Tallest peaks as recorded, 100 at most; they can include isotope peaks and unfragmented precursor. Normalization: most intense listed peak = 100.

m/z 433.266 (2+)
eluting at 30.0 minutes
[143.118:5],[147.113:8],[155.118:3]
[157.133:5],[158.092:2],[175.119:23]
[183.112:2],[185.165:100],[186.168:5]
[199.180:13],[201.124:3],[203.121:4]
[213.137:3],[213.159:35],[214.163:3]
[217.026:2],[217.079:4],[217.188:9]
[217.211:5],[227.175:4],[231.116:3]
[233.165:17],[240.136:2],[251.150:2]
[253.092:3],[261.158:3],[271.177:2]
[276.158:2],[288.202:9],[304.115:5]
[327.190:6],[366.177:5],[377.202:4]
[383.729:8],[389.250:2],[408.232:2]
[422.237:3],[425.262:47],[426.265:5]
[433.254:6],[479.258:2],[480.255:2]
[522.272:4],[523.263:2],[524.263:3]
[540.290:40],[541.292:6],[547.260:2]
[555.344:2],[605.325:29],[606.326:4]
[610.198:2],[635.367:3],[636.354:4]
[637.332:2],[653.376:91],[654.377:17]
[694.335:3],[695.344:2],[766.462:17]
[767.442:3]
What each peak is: y1-NH3 at 158.09, y1 at 175.12, a2 at 185.17, a2 iso1 at 186.17, LL-CO internal at 199.18, b2 at 213.16, b2 iso1 at 214.16, LL internal at 227.18, HL internal at 251.15, DH internal at 253.09, y2-NH3 at 271.18, y2 at 288.20, y5²⁺ at 327.19, LDH internal at 366.18, y6²⁺ at 383.73, y3-NH3 at 408.23, y3 at 425.26, y3 iso1 at 426.27, LLDH internal at 479.26, y4-H2O at 522.27, y4-NH3 at 523.26, y4 at 540.29, y4 iso1 at 541.29, y5-H2O at 635.37, y5-NH3 at 636.35, y5 at 653.38, y5 iso1 at 654.38, y6 at 766.46
Best candidate: VLLDHLR (prob. 99%)
Modifications: none | Explained intensity: 75% | Bond coverage: 6 of 6

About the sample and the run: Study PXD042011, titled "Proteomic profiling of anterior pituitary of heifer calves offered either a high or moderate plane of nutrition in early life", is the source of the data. The biological material was derived from Bos taurus. Experimental condition: material: anterior pituitary; time: 21 weeks of age. Digestion enzyme: trypsin. MS instrument: Q Exactive HF | fragmentation: HCD.